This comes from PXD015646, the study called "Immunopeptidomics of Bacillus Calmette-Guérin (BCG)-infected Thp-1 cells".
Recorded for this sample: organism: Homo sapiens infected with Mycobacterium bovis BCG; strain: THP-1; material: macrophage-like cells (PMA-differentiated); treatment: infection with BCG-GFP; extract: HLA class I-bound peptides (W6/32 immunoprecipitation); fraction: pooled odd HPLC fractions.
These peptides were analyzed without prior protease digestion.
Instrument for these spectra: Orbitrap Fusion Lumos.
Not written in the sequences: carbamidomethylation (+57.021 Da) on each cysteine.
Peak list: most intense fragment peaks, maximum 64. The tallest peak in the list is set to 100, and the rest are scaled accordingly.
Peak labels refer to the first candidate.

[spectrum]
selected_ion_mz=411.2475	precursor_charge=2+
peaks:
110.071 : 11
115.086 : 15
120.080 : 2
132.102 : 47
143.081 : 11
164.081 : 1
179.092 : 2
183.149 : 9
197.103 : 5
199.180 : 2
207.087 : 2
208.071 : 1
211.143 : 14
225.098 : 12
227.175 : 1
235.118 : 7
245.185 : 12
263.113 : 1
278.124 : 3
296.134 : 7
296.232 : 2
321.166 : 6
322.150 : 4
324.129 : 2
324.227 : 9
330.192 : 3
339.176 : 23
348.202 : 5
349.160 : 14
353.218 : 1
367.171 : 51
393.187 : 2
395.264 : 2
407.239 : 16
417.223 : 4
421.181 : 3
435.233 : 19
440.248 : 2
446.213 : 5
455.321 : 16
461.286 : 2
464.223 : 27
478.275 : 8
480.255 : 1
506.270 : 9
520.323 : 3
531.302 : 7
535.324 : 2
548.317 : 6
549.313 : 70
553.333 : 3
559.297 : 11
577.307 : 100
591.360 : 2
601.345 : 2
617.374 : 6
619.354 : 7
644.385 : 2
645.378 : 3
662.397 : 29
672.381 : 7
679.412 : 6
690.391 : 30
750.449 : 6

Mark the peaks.
132.102 = y1 | 245.185 = y2 | 455.321 = y4 | 679.412 = y6 | 750.449 = y7 | 143.081 = b2 | 367.171 = b4 | 464.223 = b5 | 577.307 = b6 | 690.391 = b7 | 227.175 = y2-H2O | 349.160 = b4-H2O | 446.213 = b5-H2O | 559.297 = b6-H2O | 672.381 = b7-H2O | 115.086 = a2 | 339.176 = a4 | 549.313 = a6 | 662.397 = a7 | 183.149 = internal PL-CO | 197.103 = internal SH-CO | 207.087 = internal SH-H2O | 211.143 = internal PL | 225.098 = internal SH | 235.118 = internal HP | 278.124 = internal ASH-H2O | 296.134 = internal ASH | 322.150 = internal SHP | 324.227 = internal PLL | 348.202 = internal HPL | 393.187 = internal ASHP | 435.233 = internal SHPL | 461.286 = internal HPLL | 110.071 = Imm-H

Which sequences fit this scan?
AASHPLLL
Est. probability: 98%
Could also be: n/a

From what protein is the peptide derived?
Interferon-induced GTP-binding protein Mx1 (MX1, P20591, Homo sapiens), residues 15 to 22.

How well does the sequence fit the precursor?
m/z calculated: 411.2476. Resulting error: -0.3 ppm.